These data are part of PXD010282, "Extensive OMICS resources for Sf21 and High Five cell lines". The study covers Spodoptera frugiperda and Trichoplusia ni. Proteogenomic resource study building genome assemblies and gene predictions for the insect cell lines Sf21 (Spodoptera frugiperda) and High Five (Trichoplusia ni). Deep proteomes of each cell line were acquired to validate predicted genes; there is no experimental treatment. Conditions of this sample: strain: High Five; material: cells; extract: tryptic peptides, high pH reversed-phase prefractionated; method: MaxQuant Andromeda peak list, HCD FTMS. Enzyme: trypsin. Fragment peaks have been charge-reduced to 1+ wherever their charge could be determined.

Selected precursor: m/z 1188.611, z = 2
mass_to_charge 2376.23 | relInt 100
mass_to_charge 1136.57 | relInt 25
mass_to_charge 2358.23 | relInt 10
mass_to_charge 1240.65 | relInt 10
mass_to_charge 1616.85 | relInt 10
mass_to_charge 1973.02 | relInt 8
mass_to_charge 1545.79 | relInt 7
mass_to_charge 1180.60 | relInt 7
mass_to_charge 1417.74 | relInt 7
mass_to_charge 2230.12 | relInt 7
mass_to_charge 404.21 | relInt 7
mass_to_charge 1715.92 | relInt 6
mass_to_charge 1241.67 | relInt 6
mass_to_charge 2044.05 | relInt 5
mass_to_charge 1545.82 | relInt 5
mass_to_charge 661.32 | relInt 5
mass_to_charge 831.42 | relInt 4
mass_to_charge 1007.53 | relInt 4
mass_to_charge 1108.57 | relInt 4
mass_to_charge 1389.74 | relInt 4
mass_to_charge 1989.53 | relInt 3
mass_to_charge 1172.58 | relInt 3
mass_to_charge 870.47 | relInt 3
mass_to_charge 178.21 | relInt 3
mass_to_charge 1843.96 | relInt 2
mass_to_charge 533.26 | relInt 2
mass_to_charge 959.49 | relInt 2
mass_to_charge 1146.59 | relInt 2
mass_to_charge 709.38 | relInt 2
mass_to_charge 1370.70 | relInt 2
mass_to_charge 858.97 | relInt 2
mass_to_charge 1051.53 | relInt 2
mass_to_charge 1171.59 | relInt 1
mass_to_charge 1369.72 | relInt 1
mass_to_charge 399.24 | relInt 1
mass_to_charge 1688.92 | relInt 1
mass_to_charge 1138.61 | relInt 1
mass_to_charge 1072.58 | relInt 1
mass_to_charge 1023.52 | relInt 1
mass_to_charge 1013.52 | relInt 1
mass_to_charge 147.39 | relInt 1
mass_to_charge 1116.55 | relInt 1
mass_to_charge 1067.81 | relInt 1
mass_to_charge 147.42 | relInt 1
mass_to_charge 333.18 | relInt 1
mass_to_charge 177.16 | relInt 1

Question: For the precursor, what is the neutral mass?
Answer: Neutral mass: 2375.207 Da; formula: (m/z − 1.00728) × 2.

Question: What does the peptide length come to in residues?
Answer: The peptide has 22 residues.

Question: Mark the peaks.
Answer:
ion	m/z
y3	333.18
b3	399.24
y4	404.21
y5	533.26
y6	661.32
b13++	709.38
y8	831.42
b8	870.47
y9	959.49
b9	1007.53
b19-H2O++	1013.52
y10	1072.58
b10	1136.57
y12	1240.65
y13	1369.72
b13	1417.74
b14	1545.79
b15	1616.85
b16	1715.92
b17	1843.96
b18	1973.02
b19	2044.05
b21	2230.12
parent	2376.23

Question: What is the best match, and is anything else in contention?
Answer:
* RLEAELASHEPAIQAVQEAGEK 99%

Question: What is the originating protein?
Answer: Spectrin alpha chain isoform X1 (LOC118262349, A0A9R0DVP7, Spodoptera frugiperda), residues 1781 to 1802 (other genes whose proteins hold it: 1).

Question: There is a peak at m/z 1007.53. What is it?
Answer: m/z 1007.53 is due to b9, that is, the first 9 residues (RLEAELASH), charge 1+.